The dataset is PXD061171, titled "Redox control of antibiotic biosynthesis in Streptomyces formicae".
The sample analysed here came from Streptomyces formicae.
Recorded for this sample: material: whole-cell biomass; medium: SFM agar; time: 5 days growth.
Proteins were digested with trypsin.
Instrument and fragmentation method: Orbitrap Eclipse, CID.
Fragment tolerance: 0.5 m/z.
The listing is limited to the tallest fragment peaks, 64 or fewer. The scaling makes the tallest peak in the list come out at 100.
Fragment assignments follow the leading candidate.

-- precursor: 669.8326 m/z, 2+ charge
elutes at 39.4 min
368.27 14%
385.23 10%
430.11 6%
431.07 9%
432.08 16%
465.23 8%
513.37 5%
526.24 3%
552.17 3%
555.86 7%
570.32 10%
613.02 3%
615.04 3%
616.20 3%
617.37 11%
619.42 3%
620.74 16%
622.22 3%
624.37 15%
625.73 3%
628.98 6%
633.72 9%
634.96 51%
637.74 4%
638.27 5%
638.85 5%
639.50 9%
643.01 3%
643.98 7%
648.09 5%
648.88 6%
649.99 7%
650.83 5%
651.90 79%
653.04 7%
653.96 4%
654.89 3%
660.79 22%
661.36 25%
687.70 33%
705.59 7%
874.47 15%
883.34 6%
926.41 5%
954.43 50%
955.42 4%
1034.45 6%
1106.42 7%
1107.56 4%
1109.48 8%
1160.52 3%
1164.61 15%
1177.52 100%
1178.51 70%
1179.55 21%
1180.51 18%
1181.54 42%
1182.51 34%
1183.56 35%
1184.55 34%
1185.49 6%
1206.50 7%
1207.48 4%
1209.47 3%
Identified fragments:
m/z 385.23: y3 +PLR
m/z 513.37: y5 +GA
m/z 874.47: y8 +SNC[Carbamidomethyl]
m/z 465.23: b1 +[TMTpro]-C[Carbamidomethyl]
m/z 552.17: b2 +S
m/z 883.34: b5 +NC[Carbamidomethyl]G
m/z 954.43: b6 +A
m/z 1164.61: b8 +PL
m/z 368.27: y3-17
m/z 1034.45: b7-17
m/z 638.27: a3
m/z 926.41: a6
m/z 660.79: precursor-18^2+
m/z 955.42: b6 isotope
Rank 1: [TMTpro]-C[Carbamidomethyl]SNC[Carbamidomethyl]GAPLR
Conf.: confident
Modifications: a TMTpro tag on the N-terminus, carbamidomethylation on C1 and carbamidomethylation on C4 | Formula: C47[13C]7H92N16[15N]2O17S2 | Calculated mass: 1337.6505 Da | Intensity explained: 18% | Backbone bonds with an ion: 6 of 8 | Neutral mass: 1337.651 Da | Residues whose order the peaks leave open: N3-C4, P7-L8